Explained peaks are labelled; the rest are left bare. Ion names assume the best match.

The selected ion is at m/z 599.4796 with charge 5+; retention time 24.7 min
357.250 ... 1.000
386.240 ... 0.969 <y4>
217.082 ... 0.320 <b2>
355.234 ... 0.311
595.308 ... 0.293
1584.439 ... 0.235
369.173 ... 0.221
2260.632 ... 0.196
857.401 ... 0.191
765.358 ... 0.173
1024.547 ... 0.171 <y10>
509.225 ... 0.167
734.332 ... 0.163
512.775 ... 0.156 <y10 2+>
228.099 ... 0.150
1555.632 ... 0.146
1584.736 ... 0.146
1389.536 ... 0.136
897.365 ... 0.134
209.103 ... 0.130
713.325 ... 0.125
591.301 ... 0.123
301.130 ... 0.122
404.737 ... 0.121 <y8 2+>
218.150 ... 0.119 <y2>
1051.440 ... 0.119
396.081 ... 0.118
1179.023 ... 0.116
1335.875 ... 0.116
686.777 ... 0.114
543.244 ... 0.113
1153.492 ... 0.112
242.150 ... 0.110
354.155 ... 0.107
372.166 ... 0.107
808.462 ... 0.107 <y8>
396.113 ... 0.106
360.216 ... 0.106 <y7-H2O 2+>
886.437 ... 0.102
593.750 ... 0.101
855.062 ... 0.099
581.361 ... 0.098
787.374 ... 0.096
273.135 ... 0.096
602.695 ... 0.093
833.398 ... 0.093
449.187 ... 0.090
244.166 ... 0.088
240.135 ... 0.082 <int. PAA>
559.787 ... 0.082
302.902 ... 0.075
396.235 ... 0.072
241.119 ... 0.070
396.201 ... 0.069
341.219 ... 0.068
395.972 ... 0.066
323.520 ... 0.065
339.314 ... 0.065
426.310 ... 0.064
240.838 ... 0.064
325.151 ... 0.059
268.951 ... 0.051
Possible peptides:
#1 SEPTTSVSDENHQKQDADTDAHTIPAAK	low

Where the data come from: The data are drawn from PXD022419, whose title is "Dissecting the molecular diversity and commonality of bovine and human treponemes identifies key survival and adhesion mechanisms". Sample conditions: organism: Treponema phagedenis; material: cell pellet. Cleavage enzyme: trypsin. Analysis was carried out on Q Exactive.